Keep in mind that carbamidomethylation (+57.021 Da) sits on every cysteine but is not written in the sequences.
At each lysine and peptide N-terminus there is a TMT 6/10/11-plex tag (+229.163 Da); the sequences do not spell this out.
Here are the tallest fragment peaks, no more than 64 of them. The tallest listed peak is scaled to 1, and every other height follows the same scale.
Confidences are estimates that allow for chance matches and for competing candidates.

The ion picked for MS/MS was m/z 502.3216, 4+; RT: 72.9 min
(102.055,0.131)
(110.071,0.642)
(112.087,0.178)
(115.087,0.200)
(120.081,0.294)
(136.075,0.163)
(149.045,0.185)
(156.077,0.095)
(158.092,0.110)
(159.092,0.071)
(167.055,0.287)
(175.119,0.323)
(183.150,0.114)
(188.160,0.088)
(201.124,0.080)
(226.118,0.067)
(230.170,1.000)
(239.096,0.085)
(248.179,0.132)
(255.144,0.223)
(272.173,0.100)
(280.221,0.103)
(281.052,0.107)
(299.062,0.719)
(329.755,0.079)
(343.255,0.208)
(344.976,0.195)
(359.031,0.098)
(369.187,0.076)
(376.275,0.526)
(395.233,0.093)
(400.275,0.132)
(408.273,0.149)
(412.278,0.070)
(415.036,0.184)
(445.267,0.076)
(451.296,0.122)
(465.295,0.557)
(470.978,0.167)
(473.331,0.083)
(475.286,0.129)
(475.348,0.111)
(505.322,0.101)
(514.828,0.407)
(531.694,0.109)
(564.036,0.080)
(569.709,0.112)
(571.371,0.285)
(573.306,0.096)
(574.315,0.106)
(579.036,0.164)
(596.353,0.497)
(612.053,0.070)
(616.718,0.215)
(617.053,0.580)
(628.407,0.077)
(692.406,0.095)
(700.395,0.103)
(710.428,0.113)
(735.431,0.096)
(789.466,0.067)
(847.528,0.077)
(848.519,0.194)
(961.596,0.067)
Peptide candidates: {"KVENVLIRPINPR": "firm, 99%"}
PTMs: only the fixed ones
Elemental formula: C85[13C]8H162N24[15N]2O22
Share of listed intensity explained: 39%
Backbone bonds with an ion: 8 of 12
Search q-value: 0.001
Stretches of unproven order: V2-E3, I7-R8, P9-N11
Fragment assignments:
| m/z | ion |
|---|---|
| 102.055 | E immonium |
| 112.087 | R-17 immonium |
| 158.092 | y_1-17 |
| 175.119 | y_1 |
| 230.170 | tag ion |
| 255.144 | y_2-17 |
| 272.173 | y_2 |
| 369.187 | y_3-17 |
| 408.273 | b_3^2 |
| 465.295 | b_4^2 |
| 470.978 | b_8^3 |
| 514.828 | b_5^2 |
| 571.371 | b_6^2 |
| 579.036 | b_11^3 |
| 596.353 | y_5 |
| 710.428 | y_12^2 |
| 735.431 | y_6-17 |
| 848.519 | y_7-17 |
| 961.596 | y_8-17 |

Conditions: Species: Canis lupus familiaris. Experimental condition: material: cerebrospinal fluid. Protease: trypsin. Which instrument? Q Exactive Plus.